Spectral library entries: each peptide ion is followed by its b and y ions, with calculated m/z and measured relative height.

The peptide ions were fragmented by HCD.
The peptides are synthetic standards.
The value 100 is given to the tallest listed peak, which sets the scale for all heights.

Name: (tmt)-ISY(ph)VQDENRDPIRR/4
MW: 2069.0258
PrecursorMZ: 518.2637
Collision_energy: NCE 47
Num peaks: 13
175.119 64 y1
222.656 3 y3++
271.182 100 y4++
328.696 1 y5++
331.220 4 y2
343.254 33 b1
430.286 45 b2
444.304 3 y3
463.768 1 y7++
541.357 6 y4
673.316 10 b3
772.384 2 b4
1015.470 1 b6

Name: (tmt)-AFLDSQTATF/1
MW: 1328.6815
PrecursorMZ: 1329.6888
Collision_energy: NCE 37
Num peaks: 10
166.086 1 y1
267.134 1 y2
301.207 57 b1
448.276 64 b2
561.360 24 b3
676.387 100 b4
763.419 23 b5
891.477 25 b6
992.525 10 b7
1063.562 4 b8

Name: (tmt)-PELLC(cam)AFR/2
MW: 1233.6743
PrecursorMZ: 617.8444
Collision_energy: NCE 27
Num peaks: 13
175.119 100 y1
322.187 7 y2
393.224 12 y3
456.266 44 b2
553.255 10 y4
569.350 23 b3
666.339 15 y5
682.434 29 b4
779.423 34 y6
842.464 20 b5
908.466 5 y7
913.501 35 b6
1060.570 32 b7

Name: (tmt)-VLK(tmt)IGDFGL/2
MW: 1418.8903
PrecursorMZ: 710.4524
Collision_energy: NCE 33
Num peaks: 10
329.239 11 b1
442.323 5 b2
456.836 10 b4++
485.347 4 b5++
542.860 100 b6++
616.394 15 b7++
644.905 14 b8++
799.581 2 b3
978.582 3 y7
1091.666 6 y8

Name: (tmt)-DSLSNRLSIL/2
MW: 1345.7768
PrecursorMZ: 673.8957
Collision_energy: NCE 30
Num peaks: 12
245.186 10 y2
345.197 67 b1
432.229 10 b2
451.748 48 b6++
508.290 19 b7++
545.313 14 b3
551.806 43 b8++
608.348 100 b9++
632.345 14 b4
802.478 14 y7
915.562 10 y8
1002.594 52 y9

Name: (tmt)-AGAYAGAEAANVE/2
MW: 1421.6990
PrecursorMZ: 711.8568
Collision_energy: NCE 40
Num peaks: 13
148.060 9 y1
247.129 10 y2
301.207 6 b1
358.229 6 b2
429.266 28 b3
592.329 46 b4
663.366 40 b5
720.388 100 b6
791.425 55 b7
920.468 30 b8
991.505 11 b9
1062.542 4 b10
1176.585 3 b11

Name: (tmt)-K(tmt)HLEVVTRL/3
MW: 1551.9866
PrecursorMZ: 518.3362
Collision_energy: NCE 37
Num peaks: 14
132.102 8 y1
288.203 7 y2
294.218 28 b1++
362.747 71 b2++
419.289 46 b3++
483.810 100 b4++
488.319 11 y4
533.345 66 b5++
582.879 43 b6++
587.388 32 y5
633.403 24 b7++
716.430 45 y6
829.514 29 y7
966.573 21 y8

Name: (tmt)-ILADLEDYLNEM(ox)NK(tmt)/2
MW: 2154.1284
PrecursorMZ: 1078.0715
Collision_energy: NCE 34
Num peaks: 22
343.254 74 b1
376.276 27 y1
456.338 44 b2
490.319 20 y2
527.375 28 b3
637.354 10 y3
642.402 100 b4
755.486 21 b5
766.397 7 y4
880.440 14 y5
884.529 24 b6
993.524 7 y6
999.556 55 b7
1156.587 15 y7
1162.619 15 b8
1271.614 5 y8
1275.703 10 b9
1389.746 5 b10
1400.656 5 y9
1513.741 6 y10
1518.789 5 b11
1779.867 2 b13

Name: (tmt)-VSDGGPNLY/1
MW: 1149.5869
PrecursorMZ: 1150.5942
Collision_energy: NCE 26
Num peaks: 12
329.239 19 b1
416.271 11 b2
506.261 5 y4
531.298 100 b3
588.319 18 b4
620.304 2 y6
645.341 41 b5
735.331 1 y7
742.393 4 b6
822.363 10 y8
856.436 48 b7
969.520 92 b8

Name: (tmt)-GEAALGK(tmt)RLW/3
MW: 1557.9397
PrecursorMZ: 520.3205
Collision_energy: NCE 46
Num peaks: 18
205.097 12 y1
287.192 13 b1
318.181 5 y2
416.234 62 b2
444.784 2 y5++
474.282 6 y3
487.271 97 b3
536.845 5 y7++
543.340 14 b7++
558.308 100 b4
572.364 17 y8++
636.885 2 y9++
671.393 22 b5
728.414 13 b6
831.540 2 y4
888.562 6 y5
1001.646 4 y6
1072.683 4 y7

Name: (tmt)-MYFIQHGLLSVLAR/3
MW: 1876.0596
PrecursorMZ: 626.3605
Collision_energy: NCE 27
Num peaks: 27
175.119 10 y1
246.156 4 y2
359.240 5 y3
361.211 2 b1
458.309 8 y4
483.298 94 y9++
524.274 9 b2
525.276 75 b6++
545.341 40 y5
547.327 8 y10++
553.786 90 b7++
603.870 4 y11++
610.328 72 b8++
658.425 57 y6
666.870 42 b9++
671.342 47 b3
710.386 6 b10++
758.935 4 y13++
759.921 4 b11++
771.509 29 y7
784.427 42 b4
816.463 7 b12++
828.530 100 y8
851.981 7 b13++
912.485 77 b5
965.589 32 y9
1093.648 3 y10

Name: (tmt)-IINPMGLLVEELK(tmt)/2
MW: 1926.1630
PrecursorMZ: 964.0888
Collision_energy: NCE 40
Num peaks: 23
343.254 100 b1
376.276 40 y1
456.338 43 b2
489.360 28 y2
570.381 60 b3
618.402 20 y3
667.434 6 b4
747.445 23 y4
798.474 9 b5
846.513 19 y5
855.496 22 b6
959.597 15 y6
968.580 17 b7
1072.682 4 y7
1081.664 10 b8
1129.703 11 y8
1180.733 4 b9
1260.744 3 y9
1309.775 2 b10
1357.796 13 y10
1438.818 2 b11
1471.839 3 y11
1584.923 2 y12